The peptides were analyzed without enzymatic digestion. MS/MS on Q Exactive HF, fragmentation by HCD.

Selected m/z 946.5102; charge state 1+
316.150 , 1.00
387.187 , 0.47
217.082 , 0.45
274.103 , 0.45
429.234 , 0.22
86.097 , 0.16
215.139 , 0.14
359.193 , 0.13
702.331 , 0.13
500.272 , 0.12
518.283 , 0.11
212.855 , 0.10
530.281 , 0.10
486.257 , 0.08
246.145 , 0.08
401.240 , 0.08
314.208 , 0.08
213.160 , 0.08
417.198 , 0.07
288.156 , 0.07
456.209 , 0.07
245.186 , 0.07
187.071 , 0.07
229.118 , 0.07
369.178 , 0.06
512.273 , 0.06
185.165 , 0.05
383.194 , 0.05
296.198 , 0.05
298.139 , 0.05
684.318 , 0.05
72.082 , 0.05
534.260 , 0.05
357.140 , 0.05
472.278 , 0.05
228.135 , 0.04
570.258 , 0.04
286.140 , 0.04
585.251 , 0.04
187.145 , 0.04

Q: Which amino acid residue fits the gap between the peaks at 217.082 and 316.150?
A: The difference is 99.068, which corresponds to valine (V), residue mass 99.068.

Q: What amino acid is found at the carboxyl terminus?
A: L/I, leucine or isoleucine.

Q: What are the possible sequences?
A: SEVITGDLL
Confidence: 85%
Runners-up: VLTDTGDIL 10%
More than one sequence is compatible with the scan.

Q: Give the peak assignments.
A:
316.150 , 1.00 b3
387.187 , 0.47 internal-ITGD
217.082 , 0.45 b2
274.103 , 0.45 internal-TGD
429.234 , 0.22 b4
86.097 , 0.16 immonium L/I
215.139 , 0.14 internal-IT
359.193 , 0.13 n/a
702.331 , 0.13 b7
500.272 , 0.12 y5-H2O
518.283 , 0.11 y5
212.855 , 0.10 n/a
530.281 , 0.10 b5
486.257 , 0.08 n/a
246.145 , 0.08 n/a
401.240 , 0.08 a4
314.208 , 0.08 internal-VIT
213.160 , 0.08 internal-VI
417.198 , 0.07 n/a
288.156 , 0.07 a3
456.209 , 0.07 n/a
245.186 , 0.07 y2
187.071 , 0.07 n/a
229.118 , 0.07 internal-EV
369.178 , 0.06 n/a
512.273 , 0.06 b5-H2O
185.165 , 0.05 internal-VI-CO
383.194 , 0.05 n/a
296.198 , 0.05 internal-VIT-H2O
298.139 , 0.05 n/a
684.318 , 0.05 b7-H2O
72.082 , 0.05 immonium V
534.260 , 0.05 n/a
357.140 , 0.05 n/a
472.278 , 0.05 n/a
228.135 , 0.04 n/a
570.258 , 0.04 n/a
286.140 , 0.04 internal-GDL
585.251 , 0.04 n/a
187.145 , 0.04 internal-IT-CO

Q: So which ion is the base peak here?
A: The peak at m/z 316.150 is the ion b3, which here means the first 3 residues (SEV), charge 1+.

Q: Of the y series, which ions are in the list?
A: y2 and y5.